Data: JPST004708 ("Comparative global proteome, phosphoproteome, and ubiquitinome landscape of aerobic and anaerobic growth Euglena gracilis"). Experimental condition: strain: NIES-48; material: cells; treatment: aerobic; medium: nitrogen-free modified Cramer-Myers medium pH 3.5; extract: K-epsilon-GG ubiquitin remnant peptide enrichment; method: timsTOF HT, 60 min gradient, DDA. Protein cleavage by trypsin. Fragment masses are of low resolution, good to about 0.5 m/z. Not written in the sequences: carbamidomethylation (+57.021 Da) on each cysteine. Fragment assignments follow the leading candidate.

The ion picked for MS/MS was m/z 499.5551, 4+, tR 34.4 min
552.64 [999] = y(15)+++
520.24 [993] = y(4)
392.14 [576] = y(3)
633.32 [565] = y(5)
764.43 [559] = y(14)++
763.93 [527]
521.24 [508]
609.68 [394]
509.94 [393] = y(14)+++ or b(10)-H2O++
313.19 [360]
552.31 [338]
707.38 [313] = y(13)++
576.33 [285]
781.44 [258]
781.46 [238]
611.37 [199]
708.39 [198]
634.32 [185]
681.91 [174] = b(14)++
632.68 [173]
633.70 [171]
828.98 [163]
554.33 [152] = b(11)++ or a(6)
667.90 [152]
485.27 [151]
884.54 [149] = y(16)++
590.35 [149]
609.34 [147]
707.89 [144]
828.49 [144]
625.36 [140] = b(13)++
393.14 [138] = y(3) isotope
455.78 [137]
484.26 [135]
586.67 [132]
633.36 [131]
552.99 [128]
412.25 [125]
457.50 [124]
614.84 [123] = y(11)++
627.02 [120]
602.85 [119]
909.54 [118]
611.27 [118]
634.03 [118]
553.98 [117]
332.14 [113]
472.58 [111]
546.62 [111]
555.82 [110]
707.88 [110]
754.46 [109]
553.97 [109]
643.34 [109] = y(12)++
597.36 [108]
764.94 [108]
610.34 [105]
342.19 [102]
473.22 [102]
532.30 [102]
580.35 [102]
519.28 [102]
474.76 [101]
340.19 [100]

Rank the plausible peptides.
VAGLKLQGRLAAALLKCGR (prob. 99%)

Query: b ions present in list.
b13 and b14.